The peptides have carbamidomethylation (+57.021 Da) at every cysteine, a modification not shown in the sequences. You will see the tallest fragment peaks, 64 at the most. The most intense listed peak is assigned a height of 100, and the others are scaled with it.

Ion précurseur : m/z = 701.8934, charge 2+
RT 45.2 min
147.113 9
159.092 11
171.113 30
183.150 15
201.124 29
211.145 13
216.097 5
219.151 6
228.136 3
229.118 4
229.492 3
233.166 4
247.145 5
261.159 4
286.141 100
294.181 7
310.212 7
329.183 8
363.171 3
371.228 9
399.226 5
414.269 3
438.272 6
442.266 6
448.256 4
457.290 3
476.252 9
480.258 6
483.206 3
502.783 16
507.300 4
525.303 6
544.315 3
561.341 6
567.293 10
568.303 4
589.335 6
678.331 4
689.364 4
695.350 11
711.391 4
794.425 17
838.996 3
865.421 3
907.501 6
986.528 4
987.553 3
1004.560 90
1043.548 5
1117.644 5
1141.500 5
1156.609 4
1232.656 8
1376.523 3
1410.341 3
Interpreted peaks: 147.113 = y1, 159.092 = imm. W, 171.113 = b2, 183.150 = internal-IP-CO, 201.124 = internal-ID-CO, 211.145 = internal-IP, 216.097 = internal-QS, 228.136 = internal-VQ, 229.118 = internal-ID, 286.141 = b3, 294.181 = y2, 310.212 = internal-PLV, 371.228 = a4, 399.226 = b4, 438.272 = internal-PLVQ, 480.258 = y3, 502.783 = y8++, 525.303 = internal-PLVQS, 567.293 = y4, 678.331 = y5-NH3, 695.350 = y5, 794.425 = y6, 907.501 = y7, 1004.560 = y8, 1117.644 = y9, 1232.656 = y10
Top candidate: GIDIPLVQSWFK, 99%
Modified residues: none | Formula: C68H103N15O17 | Theoretical neutral mass: 1401.7656 Da | Error: +4.7 ppm | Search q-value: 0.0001 | Order not shown by the fragments: G1-I2

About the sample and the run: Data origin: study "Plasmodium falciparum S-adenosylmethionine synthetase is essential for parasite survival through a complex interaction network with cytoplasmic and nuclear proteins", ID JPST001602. Sample details: organism: Plasmodium falciparum; strain: NF54; extract: streptavidin pull-down of biotinylated proteins; method: nanoLC-MS/MS Orbitrap Exploris 480 DDA positive mode. The proteins were cleaved with trypsin. Dissociation method: HCD.